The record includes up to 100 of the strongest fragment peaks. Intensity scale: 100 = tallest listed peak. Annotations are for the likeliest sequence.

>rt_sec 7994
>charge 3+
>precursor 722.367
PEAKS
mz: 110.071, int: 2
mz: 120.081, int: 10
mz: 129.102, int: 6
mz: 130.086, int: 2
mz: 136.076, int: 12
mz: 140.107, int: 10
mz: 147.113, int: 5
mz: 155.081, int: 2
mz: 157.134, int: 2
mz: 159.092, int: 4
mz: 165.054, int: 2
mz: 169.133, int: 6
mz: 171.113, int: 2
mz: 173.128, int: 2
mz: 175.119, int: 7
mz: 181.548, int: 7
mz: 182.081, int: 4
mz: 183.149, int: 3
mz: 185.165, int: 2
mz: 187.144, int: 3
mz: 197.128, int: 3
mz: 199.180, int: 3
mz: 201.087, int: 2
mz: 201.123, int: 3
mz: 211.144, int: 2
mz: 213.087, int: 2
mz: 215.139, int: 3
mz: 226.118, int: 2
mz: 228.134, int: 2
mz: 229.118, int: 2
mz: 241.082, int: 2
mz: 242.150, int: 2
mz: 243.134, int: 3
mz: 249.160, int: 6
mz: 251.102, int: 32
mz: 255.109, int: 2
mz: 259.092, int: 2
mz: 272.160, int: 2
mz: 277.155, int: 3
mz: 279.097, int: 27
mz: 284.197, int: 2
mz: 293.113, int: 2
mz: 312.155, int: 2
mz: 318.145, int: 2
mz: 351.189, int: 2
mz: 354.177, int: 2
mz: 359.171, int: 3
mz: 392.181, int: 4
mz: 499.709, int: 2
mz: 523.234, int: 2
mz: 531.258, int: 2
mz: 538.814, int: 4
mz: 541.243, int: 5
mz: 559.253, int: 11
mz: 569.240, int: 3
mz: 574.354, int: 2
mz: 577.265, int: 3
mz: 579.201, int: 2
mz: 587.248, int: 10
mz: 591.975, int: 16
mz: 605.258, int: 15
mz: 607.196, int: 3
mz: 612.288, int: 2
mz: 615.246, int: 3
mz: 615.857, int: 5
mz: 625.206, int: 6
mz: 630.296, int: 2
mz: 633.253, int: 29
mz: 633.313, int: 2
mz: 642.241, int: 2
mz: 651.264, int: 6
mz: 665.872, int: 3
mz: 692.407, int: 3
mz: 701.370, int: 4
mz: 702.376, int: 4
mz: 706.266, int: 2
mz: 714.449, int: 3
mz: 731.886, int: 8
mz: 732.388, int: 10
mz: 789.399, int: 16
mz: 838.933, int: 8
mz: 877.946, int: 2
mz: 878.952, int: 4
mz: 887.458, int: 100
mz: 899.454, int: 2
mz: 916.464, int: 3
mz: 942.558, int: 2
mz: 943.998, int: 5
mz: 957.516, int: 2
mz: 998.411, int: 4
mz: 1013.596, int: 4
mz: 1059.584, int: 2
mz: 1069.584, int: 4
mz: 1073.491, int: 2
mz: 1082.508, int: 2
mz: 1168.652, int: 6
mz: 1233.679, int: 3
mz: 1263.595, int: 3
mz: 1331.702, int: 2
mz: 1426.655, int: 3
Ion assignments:
175.119 → y1 +R
692.407 → y5
538.814 → y8^2 +LRD
731.886 → y11^2 +QEE
789.399 → y12^2 +D
838.933 → y13^2 +V
887.458 → y14^2 +P
591.975 → y14^3
943.998 → y15^2 +I
279.097 → b2 +DY
392.181 → b3 +I
878.952 → y14-NH3^2
251.102 → a2
169.133 → int. PV-CO
183.149 → int. IP-CO
197.128 → int. PV
211.144 → int. IP
215.139 → int. EL-CO
241.082 → int. EE-H2O
243.134 → int. EL
249.160 → int. YI-CO
259.092 → int. EE
277.155 → int. YI
284.197 → int. VK(+56.03)
312.155 → int. PVD
136.076 → imm(Y)
732.388 → y11^2 13C
Top hit: DYIPVDQEELRDYVK(+56.03)AR
Certainty: very likely, 85%
Molecular formula: C96H149N25O32 | Monoisotopic mass: 2164.0800 Da | Intensity explained: 52% | Bonds covered: 8 of 16 | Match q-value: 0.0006 | Source protein: Cytoplasmic dynein 1 heavy chain 1 (DYNC1H1, Q14204) | Position in protein: 2880-2896 | Organism: Homo sapiens

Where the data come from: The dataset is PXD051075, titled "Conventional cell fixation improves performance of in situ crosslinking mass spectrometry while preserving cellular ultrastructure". The study covers Escherichia coli and Homo sapiens. Sample details: strain: A549; material: cells; treatment: 4% formaldehyde fixation; dose: 1 mM labeling reagent; time: 30 min labeling; medium: Ham's F-12K with 10% FBS. Peptides were produced with trypsin as the protease. Which instrument and fragmentation? Orbitrap Eclipse and HCD.